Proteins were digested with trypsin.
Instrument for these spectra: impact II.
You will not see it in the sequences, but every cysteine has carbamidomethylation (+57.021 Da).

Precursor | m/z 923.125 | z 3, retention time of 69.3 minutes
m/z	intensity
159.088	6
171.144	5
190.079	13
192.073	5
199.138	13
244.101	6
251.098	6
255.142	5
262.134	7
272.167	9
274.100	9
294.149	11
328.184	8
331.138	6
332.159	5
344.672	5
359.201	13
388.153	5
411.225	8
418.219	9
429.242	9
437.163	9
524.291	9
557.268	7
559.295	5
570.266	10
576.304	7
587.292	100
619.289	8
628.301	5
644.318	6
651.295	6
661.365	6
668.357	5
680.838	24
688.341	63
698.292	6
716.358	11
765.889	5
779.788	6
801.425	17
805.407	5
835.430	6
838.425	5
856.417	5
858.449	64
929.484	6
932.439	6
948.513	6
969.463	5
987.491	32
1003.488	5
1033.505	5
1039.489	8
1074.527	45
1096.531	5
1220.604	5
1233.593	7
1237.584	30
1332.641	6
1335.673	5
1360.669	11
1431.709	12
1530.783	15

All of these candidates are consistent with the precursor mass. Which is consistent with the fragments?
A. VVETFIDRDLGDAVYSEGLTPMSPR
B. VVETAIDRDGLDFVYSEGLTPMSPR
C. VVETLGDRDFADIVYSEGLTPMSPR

A

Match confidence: 0.99
Labelled peaks: 272.17 is y2, 359.20 is y3, 587.29 is y5, 294.15 is y5++, 688.34 is y6, 344.67 is y6++, 801.43 is y7, 858.45 is y8, 987.49 is y9, 1074.53 is y10, 1237.58 is y11, 619.29 is y11++, 1096.53 is y20++, 1220.60 is y22++, 328.18 is b3, 429.24 is b4, 576.30 is b5, 1360.67 is b12, 680.84 is b12++, 1431.71 is b13, 716.36 is b13++, 1530.78 is b14, 765.89 is b14++, 255.14 is y2-NH3, 570.27 is y5-NH3, 411.23 is b4-H2O, 838.43 is b15-H2O++, 274.10 is SEG internal, 437.16 is YSEG internal